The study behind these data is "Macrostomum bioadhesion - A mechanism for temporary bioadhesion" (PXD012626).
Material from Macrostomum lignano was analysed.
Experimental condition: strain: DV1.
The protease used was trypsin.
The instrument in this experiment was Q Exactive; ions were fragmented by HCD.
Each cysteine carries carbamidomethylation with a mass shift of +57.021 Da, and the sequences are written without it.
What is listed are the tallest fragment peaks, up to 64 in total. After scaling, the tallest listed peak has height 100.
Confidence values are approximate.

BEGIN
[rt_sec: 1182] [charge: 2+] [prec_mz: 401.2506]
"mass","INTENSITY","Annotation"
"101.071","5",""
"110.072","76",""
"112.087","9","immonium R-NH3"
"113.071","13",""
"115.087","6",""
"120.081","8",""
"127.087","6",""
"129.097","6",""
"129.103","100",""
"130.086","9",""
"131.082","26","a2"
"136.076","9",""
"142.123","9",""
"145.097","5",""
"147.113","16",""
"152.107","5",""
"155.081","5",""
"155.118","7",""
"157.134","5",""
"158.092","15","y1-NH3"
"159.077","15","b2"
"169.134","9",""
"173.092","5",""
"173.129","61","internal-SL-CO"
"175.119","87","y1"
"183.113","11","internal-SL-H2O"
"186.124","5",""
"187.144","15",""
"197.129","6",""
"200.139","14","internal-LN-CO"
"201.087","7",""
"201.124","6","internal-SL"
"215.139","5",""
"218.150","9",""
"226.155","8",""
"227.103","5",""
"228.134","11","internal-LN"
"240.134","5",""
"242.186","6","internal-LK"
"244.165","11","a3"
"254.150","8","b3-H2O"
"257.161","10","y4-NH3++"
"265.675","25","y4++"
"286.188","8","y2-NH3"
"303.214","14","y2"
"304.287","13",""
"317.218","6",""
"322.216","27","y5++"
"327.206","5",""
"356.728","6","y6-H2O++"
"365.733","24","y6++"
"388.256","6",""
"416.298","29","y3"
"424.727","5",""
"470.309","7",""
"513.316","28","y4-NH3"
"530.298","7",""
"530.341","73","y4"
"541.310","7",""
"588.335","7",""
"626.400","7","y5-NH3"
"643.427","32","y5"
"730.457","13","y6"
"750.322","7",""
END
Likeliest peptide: ASLNLKR
Est. probability: 99%
Modifications: none
Theoretical neutral mass: 800.4868 Da
Backbone bonds with an ion: 6 of 6
Stretches of unproven order: none